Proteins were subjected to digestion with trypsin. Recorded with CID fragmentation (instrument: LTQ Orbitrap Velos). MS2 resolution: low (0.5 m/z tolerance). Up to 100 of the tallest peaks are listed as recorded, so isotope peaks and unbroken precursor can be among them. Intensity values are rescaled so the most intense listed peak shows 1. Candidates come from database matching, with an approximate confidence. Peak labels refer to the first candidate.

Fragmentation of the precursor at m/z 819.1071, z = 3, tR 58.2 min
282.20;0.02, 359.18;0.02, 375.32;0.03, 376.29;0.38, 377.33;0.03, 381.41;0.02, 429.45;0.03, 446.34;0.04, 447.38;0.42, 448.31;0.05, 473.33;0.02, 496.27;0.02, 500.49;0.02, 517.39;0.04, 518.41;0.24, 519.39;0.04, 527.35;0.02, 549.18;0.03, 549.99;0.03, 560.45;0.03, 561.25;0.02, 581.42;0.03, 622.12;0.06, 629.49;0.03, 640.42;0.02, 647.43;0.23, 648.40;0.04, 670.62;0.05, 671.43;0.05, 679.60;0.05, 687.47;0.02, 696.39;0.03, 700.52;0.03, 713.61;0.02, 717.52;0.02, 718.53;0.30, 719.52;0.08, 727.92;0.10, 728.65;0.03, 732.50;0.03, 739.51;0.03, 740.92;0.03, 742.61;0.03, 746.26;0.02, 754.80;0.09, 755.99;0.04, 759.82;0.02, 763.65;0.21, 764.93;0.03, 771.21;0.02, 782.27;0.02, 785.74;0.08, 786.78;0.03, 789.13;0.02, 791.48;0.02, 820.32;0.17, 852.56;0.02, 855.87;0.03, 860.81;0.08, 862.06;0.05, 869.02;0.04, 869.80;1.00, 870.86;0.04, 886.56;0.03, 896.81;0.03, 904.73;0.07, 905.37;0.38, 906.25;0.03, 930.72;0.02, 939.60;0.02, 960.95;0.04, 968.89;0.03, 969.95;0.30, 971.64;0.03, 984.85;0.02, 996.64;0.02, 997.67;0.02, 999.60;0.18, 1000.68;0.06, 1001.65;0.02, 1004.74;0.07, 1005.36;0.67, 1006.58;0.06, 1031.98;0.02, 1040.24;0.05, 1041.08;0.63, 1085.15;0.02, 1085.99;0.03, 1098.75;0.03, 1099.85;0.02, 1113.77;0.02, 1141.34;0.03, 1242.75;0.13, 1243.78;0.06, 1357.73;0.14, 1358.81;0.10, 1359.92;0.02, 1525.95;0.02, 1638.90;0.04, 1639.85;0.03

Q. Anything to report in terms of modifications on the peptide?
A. Yes, record a TMT 6/10/11-plex tag on the N-terminus and a TMT 6/10/11-plex tag on K19.

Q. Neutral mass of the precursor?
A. The value is 2454.299 Da, the product of (m/z − 1.00728) and 3.

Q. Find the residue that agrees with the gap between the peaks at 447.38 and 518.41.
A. The observed gap, 71.03, agrees with the residue mass of alanine (A), 71.04.

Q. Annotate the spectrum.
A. 376.29 (y1+ +K[+229.1629]), 447.38 (y2+ +A), 518.41 (y3+ +A), 647.43 (y4+ +E), 718.53 (y5+ +A), 930.72 (y7+ +LV), 1098.75 (y9+ +PA), 549.99 (y9++), 473.33 (b2+ +[+229.1629]-QD), 886.56 (b6+), 999.60 (b7+ +I), 1113.77 (b8+ +N), 1242.75 (b9+ +E), 1357.73 (b10+ +D), 727.92 (b11++ +P), 763.65 (b12++ +A), 1638.90 (b13+ +L), 869.80 (b14++ +V), 905.37 (b15++ +A), 969.95 (b16++ +E), 1005.36 (b17++ +A), 629.49 (y4-H2O+), 700.52 (y5-H2O+), 754.80 (b12-H2O++ or b12-NH3++), 377.33 (y1+ M+1), 448.31 (y2+ M+1), 519.39 (y3+ M+1), 648.40 (y4+ M+1), 719.52 (y5+ M+1), 1000.68 (b7+ M+1), 1099.85 (y9+ M+1), 1243.78 (b9+ M+1), 1358.81 (b10+ M+1), 1639.85 (b13+ M+1)

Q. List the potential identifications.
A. [+229.1629]-QDPTNTINEDPALVAEAAK[+229.1629]
Match confidence: 99%

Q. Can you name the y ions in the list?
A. y1, y2, y3, y4, y5, y7 and y9.

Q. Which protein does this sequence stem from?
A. SHOCT domain-containing protein (PECAL_4P20870, A0A8J2X1G6), residues 240 to 258.

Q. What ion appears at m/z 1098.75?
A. m/z 1098.75 = y9+; the last 9 residues (PALVAEAAK), charge 1+.